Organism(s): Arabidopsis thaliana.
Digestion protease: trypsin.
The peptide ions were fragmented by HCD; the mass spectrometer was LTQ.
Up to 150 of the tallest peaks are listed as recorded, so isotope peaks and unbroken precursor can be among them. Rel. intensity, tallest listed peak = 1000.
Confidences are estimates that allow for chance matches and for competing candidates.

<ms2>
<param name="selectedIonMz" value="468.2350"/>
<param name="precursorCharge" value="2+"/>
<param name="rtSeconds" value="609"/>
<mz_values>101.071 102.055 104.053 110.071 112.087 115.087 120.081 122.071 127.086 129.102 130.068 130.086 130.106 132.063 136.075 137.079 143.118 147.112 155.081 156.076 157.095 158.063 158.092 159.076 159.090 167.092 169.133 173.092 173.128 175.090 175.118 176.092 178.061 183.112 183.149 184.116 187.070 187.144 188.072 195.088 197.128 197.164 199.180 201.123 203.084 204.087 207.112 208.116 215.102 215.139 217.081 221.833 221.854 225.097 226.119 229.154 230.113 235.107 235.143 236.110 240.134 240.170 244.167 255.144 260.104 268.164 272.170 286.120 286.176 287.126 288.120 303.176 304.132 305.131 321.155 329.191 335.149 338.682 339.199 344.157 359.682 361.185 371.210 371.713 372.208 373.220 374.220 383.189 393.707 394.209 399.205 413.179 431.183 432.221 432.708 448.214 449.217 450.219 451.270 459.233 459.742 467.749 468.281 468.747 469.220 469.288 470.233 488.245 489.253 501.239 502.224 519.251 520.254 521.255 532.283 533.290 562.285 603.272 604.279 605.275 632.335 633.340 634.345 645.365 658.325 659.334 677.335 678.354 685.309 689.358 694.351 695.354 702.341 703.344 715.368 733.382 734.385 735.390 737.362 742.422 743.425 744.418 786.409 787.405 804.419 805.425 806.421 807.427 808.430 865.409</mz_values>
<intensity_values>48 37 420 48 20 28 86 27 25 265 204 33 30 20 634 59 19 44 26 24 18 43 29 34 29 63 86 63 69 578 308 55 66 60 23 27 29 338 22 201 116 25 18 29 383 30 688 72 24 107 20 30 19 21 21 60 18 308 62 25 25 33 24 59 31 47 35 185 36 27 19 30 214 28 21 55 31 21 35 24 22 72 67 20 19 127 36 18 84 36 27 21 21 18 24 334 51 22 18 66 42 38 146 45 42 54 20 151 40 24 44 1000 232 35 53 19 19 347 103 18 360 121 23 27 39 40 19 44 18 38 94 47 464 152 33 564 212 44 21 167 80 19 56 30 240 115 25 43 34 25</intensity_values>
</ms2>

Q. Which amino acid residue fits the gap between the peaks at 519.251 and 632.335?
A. Gap: 113.084 | Match: leucine or isoleucine (L/I) | Residue mass: 113.084

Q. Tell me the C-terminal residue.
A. R, that is, arginine.

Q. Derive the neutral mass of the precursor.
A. The value is 934.455 Da, the product of (m/z − 1.00728) and 2.

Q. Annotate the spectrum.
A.
519.251 → y5
175.090 → a2
733.382 → y7
104.053 → immonium M
203.084 → b2
632.335 → y6
187.144 → internal TI-CO
448.214 → y4
175.118 → y1
804.419 → y8
520.254 → y5 isotope
304.132 → b3
734.385 → y7 isotope
286.120 → b3-H2O
633.340 → y6 isotope
197.128 → internal TI-H2O
805.425 → y8 isotope
215.139 → internal TI
393.707 → y8-H2O++
361.185 → y3
459.233 → precursor-H2O++
173.092 → internal AT
786.409 → y8-H2O
176.092 → a2 isotope
449.217 → y4 isotope
268.164 → internal ATI-H2O
735.390 → y7 2nd isotope
502.224 → y5-NH3
102.055 → immonium E
394.209 → y8-H2O++ isotope
286.176 → internal ATI
521.255 → y5 2nd isotope
159.076 → internal AS
715.368 → y7-H2O
204.087 → b2 isotope
787.405 → y8-H2O isotope
187.070 → internal GE
158.092 → y1-NH3
287.126 → b3-H2O isotope
399.205 → b4-H2O
155.081 → internal AT-H2O
344.157 → y3-NH3
501.239 → y5-H2O
634.345 → y6 2nd isotope
450.219 → y4 2nd isotope
431.183 → y4-NH3
112.087 → immonium R-NH3

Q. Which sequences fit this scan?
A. {"MATIASGER": "almost certain, 99%"}